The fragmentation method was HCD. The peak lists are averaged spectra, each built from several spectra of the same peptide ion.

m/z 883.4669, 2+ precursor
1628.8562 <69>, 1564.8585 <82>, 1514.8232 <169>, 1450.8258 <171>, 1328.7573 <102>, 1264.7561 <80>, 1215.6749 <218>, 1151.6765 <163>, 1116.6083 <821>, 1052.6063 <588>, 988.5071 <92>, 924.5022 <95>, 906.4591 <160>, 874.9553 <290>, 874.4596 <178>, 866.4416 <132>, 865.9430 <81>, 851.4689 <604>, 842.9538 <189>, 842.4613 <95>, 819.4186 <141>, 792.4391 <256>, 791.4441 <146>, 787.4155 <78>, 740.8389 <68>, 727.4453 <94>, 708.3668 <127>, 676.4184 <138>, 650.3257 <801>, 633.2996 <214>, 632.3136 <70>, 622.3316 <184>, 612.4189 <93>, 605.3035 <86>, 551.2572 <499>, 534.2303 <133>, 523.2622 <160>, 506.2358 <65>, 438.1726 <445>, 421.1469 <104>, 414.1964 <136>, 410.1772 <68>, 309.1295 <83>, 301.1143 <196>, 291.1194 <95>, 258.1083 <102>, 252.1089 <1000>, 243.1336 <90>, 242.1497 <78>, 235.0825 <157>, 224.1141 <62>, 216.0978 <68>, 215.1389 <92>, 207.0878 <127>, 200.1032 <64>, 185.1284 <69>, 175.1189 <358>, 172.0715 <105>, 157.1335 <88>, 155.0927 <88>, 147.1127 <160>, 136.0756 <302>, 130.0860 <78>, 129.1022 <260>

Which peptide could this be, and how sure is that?
1. HNGEIVPLDDIM[+15.9949]LRK, very high

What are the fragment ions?
252.1089 (b2) | 1116.6083 (y9) | 650.3257 (b6) | 851.4689 (parent-CH4SO²⁺) | 1052.6063 (y9-CH4SO) | 551.2572 (b5) | 438.1726 (b4) | 874.9553 (parent-NH3²⁺) | 129.1022 (y1-H2O) | 1215.6749 (y10) | 633.2996 (b6-NH3) | 301.1143 (internal NGE) | 622.3316 (a6) | 874.4596 (parent-H2O²⁺) | 1450.8258 (y13-CH4SO) | 1514.8232 (y13) | 1151.6765 (y10-CH4SO) | 523.2622 (a5) | 147.1127 (y1) | 235.0825 (b2-NH3) | 791.4441 (y6) | 676.4184 (y5) | 414.1964 (internal NGEI) | 534.2303 (b5-NH3) | 172.0715 (internal NG) | 421.1469 (b4-NH3) | 1328.7573 (y11) | 842.4613 (y7-CH4SO) | 291.1194 (b3-H2O) | 727.4453 (y6-CH4SO) | 612.4189 (y5-CH4SO) | 215.1389 (internal EI-CO) | 243.1336 (internal EI) | 309.1295 (b3) | 1564.8585 (y14-CH4SO) | 1264.7561 (y11-CH4SO) | 130.0860 (y1-NH3) | 632.3136 (b6-H2O) | 1628.8562 (y14) | 410.1772 (a4) | 224.1141 (a2)

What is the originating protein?
Magnesium-transporting ATPase, P-type 1 (mgtA, P0ABB8), residues 483 to 497.

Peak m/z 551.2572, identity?
m/z 551.2572 is due to b5, that is, the first 5 residues (HNGEI), charge 1+.